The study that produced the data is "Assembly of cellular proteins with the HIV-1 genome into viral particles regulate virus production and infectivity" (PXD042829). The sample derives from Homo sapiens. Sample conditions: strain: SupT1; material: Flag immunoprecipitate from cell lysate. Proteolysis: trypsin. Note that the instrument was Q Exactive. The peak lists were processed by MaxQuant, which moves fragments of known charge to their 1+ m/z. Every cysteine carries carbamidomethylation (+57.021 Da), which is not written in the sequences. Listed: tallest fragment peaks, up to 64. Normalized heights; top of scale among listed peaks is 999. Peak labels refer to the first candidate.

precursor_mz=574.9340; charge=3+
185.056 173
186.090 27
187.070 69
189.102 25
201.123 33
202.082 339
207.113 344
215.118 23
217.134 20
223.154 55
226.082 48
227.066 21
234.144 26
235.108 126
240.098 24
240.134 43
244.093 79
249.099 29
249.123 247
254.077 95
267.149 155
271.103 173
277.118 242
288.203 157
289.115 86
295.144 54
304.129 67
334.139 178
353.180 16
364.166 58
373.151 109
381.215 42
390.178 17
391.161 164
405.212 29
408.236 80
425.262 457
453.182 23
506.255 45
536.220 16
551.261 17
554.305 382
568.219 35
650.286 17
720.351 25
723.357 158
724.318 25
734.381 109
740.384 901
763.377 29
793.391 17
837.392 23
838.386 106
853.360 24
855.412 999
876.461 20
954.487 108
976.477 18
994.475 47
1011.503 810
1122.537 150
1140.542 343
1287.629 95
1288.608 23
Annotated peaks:
b2-NH3 185.06
internal EG 187.07
b2 202.08
internal SF-CO 207.11
internal SF 235.11
internal FE-CO 249.12
internal FF-CO 267.15
b3-H2O 271.10
internal FE 277.12
y2 288.20
b3 289.12
internal FF 295.14
internal FEG 334.14
y3-NH3 408.24
y3 425.26
y8++ 506.26
y4 554.31
internal DWEH 568.22
y5-NH3 723.36
y5 740.38
y6-NH3 838.39
y6 855.41
y7 954.49
y8-NH3 994.48
y8 1011.50
y9-H2O 1122.54
y9 1140.54
Best candidate: SNSFFEGVDWEHIR
Probability: 99%
Next best: none
Modifications: none | Formula: C78H107N21O24 | Calculated monoisotopic mass: 1721.7798 Da | Error: +0.2 ppm | Explained intensity: 82% | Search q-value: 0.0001 | Source protein: Serine/threonine-protein kinase 38 (STK38, Q15208) | Location: 378-391 | Species: Homo sapiens | Observed mass: 1721.780 Da